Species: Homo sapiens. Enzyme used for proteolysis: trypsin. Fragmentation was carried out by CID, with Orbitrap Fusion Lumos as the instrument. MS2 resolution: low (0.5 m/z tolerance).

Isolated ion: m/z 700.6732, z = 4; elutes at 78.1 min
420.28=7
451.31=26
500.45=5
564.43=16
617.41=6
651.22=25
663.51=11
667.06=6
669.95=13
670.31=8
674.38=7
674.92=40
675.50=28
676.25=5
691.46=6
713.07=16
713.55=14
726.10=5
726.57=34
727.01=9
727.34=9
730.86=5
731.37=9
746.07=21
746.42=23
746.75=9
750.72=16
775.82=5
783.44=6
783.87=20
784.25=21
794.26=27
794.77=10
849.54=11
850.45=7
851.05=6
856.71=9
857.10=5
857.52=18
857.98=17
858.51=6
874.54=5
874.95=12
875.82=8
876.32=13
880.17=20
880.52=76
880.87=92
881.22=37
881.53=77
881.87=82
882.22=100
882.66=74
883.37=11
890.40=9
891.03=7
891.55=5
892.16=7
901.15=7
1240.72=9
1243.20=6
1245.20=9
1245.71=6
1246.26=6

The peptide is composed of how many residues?
14 residues in total.

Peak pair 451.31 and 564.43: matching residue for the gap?
The interval measures 113.12 and matches leucine or isoleucine (L/I), residue mass 113.08.

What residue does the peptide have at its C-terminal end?
Lysine (K)

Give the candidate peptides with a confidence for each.
(+304.21)-DK(+304.21)FSFDLGK(+304.21)GEVIK(+304.21)
Certainty: confident
Also possible: none

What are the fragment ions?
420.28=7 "b(1)"
451.31=26 "y(1)"
500.45=5 "b(3)++"
564.43=16 "y(2)"
617.41=6 "b(5)++"
651.22=25 "b(9)+++"
663.51=11 "y(3)"
667.06=6 "?"
669.95=13 "y(7)++"
670.31=8 "?"
674.38=7 "?"
674.92=40 "b(6)++"
675.50=28 "?"
676.25=5 "?"
691.46=6 "?"
713.07=16 "?"
713.55=14 "?"
726.10=5 "?"
726.57=34 "y(8)++"
727.01=9 "?"
727.34=9 "?"
730.86=5 "?"
731.37=9 "b(7)++"
746.07=21 "?"
746.42=23 "b(12)+++"
746.75=9 "?"
750.72=16 "?"
775.82=5 "?"
783.44=6 "?"
783.87=20 "?"
784.25=21 "y(9)++"
794.26=27 "y(13)+++"
794.77=10 "?"
849.54=11 "y(5)"
850.45=7 "y(5) isotope"
851.05=6 "?"
856.71=9 "?"
857.10=5 "?"
857.52=18 "y(10)++"
857.98=17 "?"
858.51=6 "?"
874.54=5 "?"
874.95=12 "?"
875.82=8 "?"
876.32=13 "?"
880.17=20 "?"
880.52=76 "?"
880.87=92 "?"
881.22=37 "?"
881.53=77 "?"
881.87=82 "?"
882.22=100 "?"
882.66=74 "?"
883.37=11 "?"
890.40=9 "?"
891.03=7 "?"
891.55=5 "?"
892.16=7 "y(11)-H2O++"
901.15=7 "y(11)++"
1240.72=9 "?"
1243.20=6 "?"
1245.20=9 "?"
1245.71=6 "?"
1246.26=6 "?"

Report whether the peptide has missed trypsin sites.
Number missed: 2, directly after K2 and K9.